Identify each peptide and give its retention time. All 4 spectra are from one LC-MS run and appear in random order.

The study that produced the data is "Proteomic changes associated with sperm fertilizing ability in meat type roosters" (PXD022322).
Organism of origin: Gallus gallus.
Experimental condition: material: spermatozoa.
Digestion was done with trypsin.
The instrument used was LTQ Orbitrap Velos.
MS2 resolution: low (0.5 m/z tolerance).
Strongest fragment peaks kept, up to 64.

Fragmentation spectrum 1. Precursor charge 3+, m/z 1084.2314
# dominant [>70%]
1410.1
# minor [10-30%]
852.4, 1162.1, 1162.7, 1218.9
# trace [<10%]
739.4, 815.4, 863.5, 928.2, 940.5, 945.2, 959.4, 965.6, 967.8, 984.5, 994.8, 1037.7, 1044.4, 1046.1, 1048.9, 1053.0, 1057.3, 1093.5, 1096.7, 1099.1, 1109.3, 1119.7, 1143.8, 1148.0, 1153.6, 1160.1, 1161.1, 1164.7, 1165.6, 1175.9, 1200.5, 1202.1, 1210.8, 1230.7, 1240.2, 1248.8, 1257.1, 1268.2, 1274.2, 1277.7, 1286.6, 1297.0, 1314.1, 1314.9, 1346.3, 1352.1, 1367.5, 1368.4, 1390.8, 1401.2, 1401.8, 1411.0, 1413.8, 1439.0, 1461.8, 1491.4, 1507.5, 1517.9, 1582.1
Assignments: y25²⁺ at 1410.1 | y20²⁺ at 1162.1 | y21²⁺ at 1218.9 | y7 at 852.4 | y26²⁺ at 1491.4 | y10 at 1164.7 | y23²⁺ at 1297.0 | y6 at 739.4 | y13 at 1461.8 | y11 at 1277.7 | b8 at 815.4 | y22²⁺ at 1268.2 | b26²⁺ at 1439.0 | y9 at 1093.5 | y10 M+1 at 1165.6 | y8 at 965.6 | y12 at 1390.8
Candidate peptides: {"GVLYPEGVLPLPEHC(cam)QALIAQLLNYSAER": "99%"}
Eluted at 96.9 min

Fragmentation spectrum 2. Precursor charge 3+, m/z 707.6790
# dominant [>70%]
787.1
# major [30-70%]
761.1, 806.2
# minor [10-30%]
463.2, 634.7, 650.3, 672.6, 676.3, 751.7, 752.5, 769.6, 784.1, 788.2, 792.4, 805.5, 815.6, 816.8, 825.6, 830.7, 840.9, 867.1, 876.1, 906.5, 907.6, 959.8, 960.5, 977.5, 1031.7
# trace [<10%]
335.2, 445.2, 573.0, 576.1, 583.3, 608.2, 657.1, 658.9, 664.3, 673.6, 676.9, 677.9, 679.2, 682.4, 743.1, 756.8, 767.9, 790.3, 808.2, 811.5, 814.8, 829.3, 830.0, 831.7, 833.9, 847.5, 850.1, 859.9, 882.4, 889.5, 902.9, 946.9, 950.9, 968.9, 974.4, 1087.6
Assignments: y13²⁺ at 761.1 | b10 at 1031.7 | y7 at 906.5 | y6 at 805.5 | y8 at 977.5 | y15²⁺ at 876.1 | b9 or y8-NH3 at 960.5 | y14²⁺ at 825.6 | y3 at 463.2 | y7 M+1 at 907.6 | b7-H2O at 682.4 | b6-H2O at 583.3 | y2 at 335.2 | y7-NH3 at 889.5 | b13²⁺ at 658.9 | b16²⁺ at 830.0
Candidate peptides: {"ALDATEVPYAIATDNLQC(cam)R": "99%"}
Eluted at 71.2 min

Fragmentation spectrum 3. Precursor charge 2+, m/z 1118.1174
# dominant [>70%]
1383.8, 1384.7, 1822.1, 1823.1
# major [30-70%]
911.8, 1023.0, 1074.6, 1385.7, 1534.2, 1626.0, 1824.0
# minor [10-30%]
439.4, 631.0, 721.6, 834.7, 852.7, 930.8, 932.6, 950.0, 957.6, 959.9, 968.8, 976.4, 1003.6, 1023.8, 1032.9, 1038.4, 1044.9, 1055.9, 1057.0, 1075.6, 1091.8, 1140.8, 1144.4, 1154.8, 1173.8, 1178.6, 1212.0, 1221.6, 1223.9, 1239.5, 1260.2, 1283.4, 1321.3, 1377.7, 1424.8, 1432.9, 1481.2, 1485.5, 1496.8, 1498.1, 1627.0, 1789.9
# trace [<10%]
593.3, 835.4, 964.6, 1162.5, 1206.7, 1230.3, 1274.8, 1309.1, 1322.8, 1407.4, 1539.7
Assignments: y13 M+1 at 1384.7 | y17 M+1 at 1823.1 | y17 at 1822.1 | y13 at 1383.8 | y10 at 1074.6 | y17²⁺ at 911.8 | y15 at 1626.0 | y15 M+1 at 1627.0 | y14 at 1496.8 | y10 M+1 at 1075.6 | y9 at 1003.6 | y11 at 1173.8 | b8 at 852.7 | b8-H2O at 834.7 | b14 at 1432.9 | y8 or b9-NH3 at 932.6 | b7-H2O at 721.6 | b6-NH3 at 593.3 | b8-NH3 at 835.4
Candidate peptides: {"QTALPVELPLVAAELEAIDSR": "99%"}
Eluted at 103.5 min

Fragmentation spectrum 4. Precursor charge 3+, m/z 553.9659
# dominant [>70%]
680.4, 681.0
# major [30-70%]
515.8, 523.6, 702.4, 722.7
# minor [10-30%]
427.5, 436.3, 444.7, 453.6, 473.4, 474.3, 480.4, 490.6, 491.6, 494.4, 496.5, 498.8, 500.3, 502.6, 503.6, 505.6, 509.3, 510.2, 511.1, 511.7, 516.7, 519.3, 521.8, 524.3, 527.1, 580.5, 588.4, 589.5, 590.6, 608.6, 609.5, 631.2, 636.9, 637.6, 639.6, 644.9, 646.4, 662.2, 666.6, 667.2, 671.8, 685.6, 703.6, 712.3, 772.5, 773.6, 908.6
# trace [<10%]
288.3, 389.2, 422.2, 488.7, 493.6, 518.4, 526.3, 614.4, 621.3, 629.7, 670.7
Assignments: y12²⁺ at 680.4 | y9²⁺ at 523.6 | y14³⁺ at 515.8 | y6 at 702.4 | y10²⁺ at 580.5 | y5 at 588.4 | y11²⁺ at 636.9 | y7²⁺ at 444.7 | y4 at 473.4 | b8 at 772.5 | b6 at 614.4 | y2 at 288.3
Candidate peptides: {"DGKSIISAWNDGKIR": "99%"}
Eluted at 48.5 min